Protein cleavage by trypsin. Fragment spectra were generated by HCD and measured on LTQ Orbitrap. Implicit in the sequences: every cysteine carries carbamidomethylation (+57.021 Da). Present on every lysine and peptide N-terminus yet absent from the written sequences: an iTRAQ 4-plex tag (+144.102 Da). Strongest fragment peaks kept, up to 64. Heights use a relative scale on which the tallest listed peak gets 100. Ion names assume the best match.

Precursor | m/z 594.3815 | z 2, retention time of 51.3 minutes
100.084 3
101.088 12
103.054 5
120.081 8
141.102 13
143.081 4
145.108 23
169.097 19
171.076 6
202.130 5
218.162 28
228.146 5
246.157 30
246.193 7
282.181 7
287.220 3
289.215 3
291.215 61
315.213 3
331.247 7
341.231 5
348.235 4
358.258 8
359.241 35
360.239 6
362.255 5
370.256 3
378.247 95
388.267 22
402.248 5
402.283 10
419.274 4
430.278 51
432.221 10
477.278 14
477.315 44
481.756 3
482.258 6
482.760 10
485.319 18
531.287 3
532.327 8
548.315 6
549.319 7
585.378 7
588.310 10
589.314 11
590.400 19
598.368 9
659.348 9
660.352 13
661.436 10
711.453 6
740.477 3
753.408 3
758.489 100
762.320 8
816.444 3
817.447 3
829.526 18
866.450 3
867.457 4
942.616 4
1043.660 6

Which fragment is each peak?
291.215  y1 +K
378.247  y2 +S
477.315  y3 +V
590.400  y4 +L
661.436  y5 +A
758.489  y6 +P
829.526  y7 +A
942.616  y8 +I
246.157  b1 +T
359.241  b2 +I
430.278  b3 +A
598.368  b5 +PA
711.453  b6 +L
360.239  y2-H2O
740.477  y6-H2O
341.231  b2-H2O
218.162  a1
331.247  a2
402.283  a3
585.378  precursor-H2O++
141.102  AP-CO internal
169.097  AP internal
282.181  IAP internal
145.108  tag ion

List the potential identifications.
TIAPALVSK [high, 99%]

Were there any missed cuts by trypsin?
No, none.

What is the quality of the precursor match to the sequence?
Calculated m/z 594.3837 implies an error of -3.7 ppm.

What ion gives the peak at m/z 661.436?
The m/z 661.436 peak is y5, meaning the last 5 residues (ALVSK), charge 1+.